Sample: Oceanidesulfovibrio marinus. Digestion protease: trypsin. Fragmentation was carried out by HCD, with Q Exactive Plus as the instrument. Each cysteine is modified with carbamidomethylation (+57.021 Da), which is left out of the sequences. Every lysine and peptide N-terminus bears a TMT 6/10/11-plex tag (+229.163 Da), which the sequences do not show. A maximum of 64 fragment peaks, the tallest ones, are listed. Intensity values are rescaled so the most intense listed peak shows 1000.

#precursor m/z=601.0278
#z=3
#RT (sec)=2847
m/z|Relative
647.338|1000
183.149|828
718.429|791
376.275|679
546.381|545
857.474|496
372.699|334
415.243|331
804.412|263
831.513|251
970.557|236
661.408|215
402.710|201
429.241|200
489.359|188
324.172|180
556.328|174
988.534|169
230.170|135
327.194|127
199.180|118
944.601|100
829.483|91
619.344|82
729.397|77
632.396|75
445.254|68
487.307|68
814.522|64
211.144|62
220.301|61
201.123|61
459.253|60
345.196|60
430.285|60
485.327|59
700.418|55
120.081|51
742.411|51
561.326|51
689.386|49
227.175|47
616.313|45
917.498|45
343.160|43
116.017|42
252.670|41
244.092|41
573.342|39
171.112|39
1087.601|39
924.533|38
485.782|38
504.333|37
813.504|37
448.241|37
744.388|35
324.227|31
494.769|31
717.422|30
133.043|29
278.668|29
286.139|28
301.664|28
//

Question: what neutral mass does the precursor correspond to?
Take the m/z, subtract 1.00728, multiply what remains by 3, and you get 1800.062 Da.

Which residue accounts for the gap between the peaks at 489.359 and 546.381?
The observed gap, 57.022, agrees with the residue mass of glycine (G), 57.021.

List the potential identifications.
TVGCPILIGDGLK
Estimated confidence: confident
Alternative assignments: none

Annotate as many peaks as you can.
376.275	y1 +K
489.359	y2 +L
546.381	y3 +G
661.408	y4 +D
718.429	y5 +G
831.513	y6 +I
944.601	y7 +L
430.285	b2 +TV
487.307	b3 +G
647.338	b4 +C
744.388	b5 +P
857.474	b6 +I
970.557	b7 +L
700.418	y5-H2O
813.504	y6-H2O
619.344	a4
829.483	a6
171.112	int. IG
183.149	int. PI-CO
199.180	int. IL-CO
211.144	int. PI
227.175	int. IL
286.139	int. IGD
324.227	int. PIL
343.160	int. IGDG
133.043	C(cam) immonium
230.170	cleaved tag